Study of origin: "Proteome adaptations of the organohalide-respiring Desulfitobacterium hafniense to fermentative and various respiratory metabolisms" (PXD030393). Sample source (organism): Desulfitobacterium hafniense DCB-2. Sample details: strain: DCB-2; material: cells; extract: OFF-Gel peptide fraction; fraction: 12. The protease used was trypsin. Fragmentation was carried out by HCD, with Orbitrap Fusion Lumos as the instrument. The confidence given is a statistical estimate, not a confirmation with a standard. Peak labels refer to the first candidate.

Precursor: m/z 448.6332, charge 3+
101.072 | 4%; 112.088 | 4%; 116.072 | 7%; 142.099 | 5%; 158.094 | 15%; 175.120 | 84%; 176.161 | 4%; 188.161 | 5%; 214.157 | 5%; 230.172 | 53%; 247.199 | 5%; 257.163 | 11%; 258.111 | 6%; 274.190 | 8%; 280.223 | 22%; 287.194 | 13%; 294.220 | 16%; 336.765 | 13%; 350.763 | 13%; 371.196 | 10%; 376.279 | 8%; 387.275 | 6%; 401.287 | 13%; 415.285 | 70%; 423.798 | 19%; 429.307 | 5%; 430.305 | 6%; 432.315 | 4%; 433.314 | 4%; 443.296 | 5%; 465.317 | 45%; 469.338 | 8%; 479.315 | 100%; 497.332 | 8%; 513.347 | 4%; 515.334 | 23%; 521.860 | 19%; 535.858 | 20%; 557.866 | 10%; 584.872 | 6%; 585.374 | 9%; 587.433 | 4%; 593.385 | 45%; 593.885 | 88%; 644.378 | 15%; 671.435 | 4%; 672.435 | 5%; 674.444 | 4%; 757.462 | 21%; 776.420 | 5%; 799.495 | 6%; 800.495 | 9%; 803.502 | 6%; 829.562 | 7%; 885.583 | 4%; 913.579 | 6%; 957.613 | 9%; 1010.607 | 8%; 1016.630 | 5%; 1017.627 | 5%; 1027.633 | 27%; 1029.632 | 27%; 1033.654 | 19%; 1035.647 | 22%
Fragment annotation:
175.120 y1+ +R
274.190 y2+ +V
387.275 y3+ +I
515.334 y4+ +Q
644.378 y5+ +E
757.462 y6+ +I
587.433 b1+ +[TMT6plex]-K[TMT6plex]
294.220 b1++
350.763 b2++ +I
829.562 b3+ +E
415.285 b3++
957.613 b4+ +Q
479.315 b4++
535.858 b5++ +I
158.094 y1-NH3+
257.163 y2-NH3+
258.111 int EQ
371.196 int IEQ
101.072 immonium Q
112.088 immonium R-NH3
230.172 tag ion
Putative peptide: [TMT6plex]-K[TMT6plex]IEQIVR, 99%
Formula: C55[13C]8H112N14[15N]2O15; Precursor mass error: +5.6 ppm; Explained intensity: 48%; Bonds covered: 6 of 6; Source protein: Proline--tRNA ligase (proS, B8FR28); Position in protein: 52-58; Precursor neutral mass: 1342.878 Da; Residues the ladder does not order: none